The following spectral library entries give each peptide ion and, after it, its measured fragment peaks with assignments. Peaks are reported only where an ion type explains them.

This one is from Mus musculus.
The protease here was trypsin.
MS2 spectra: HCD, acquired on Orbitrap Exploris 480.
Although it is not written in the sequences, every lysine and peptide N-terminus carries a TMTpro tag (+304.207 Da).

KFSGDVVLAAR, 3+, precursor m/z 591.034
120.0817 <223> immonium F
158.0938 <211> y1-NH3+
175.1204 <881> y1+
229.1317 <106> y2-NH3+
305.2170 <130> whole tag
317.1961 <127> y3+
430.2812 <103> y4+
529.3511 <98> y5+
572.3404 <409> b5++
621.8737 <273> b6++
622.3771 <354> b6++ iso1
628.4191 <999> y6+
671.4106 <206> b7++
800.4741 <197> y8+
887.5017 <128> y9+
1034.5725 <230> y10+
Assignment confidence: very high

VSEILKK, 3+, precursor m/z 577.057
305.2166 <899> whole tag
376.2907 <402> a1+
404.2863 <994> b1+
442.3209 <209> y2++
451.3242 <926> y1+
491.3195 <307> b2+
555.4043 <234> y4++
592.3675 <190> a3+
620.3635 <863> b3+
639.9223 <289> b6++
663.4421 <472> y6++
705.4529 <197> a4+
733.4481 <999> b4+
846.5339 <670> b5+
883.6316 <328> y2+
996.7136 <279> y3+
1325.8789 <202> y6+
Assignment confidence: high
Other candidates: VSEIIKK, very low